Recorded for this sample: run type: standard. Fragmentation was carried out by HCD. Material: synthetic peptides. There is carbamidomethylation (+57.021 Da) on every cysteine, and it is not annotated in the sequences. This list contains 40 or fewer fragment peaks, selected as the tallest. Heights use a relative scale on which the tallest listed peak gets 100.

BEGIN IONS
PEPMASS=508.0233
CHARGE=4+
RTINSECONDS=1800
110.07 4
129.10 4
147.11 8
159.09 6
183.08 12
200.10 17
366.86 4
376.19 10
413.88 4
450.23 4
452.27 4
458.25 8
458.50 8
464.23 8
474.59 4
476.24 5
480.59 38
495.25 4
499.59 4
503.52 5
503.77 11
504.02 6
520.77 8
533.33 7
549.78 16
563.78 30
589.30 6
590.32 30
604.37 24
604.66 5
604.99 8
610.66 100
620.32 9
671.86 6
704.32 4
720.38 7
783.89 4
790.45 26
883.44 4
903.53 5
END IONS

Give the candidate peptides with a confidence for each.
AQPRHPGTSGHLWASLSVK
Confidence in the match: almost certain

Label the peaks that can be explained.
{"110.07": "immonium H", "129.10": "y1-H2O", "147.11": "y1", "159.09": "immonium W", "183.08": "b2-NH3", "200.10": "b2", "376.19": "b11+++", "413.88": "b12+++", "452.27": "y8++", "458.25": "y17++++", "458.50": "y17++++ isotope", "480.59": "y14+++", "495.25": "b10++", "499.59": "b14+++", "503.52": "parent-H2O++++", "503.77": "parent-NH3++++", "504.02": "parent-NH3++++ isotope", "533.33": "y5", "563.78": "b11++", "590.32": "b5", "604.37": "y6", "610.66": "y17+++", "620.32": "b12++", "671.86": "y13++", "720.38": "y14++", "790.45": "y7", "883.44": "b17-H2O++", "903.53": "y8"}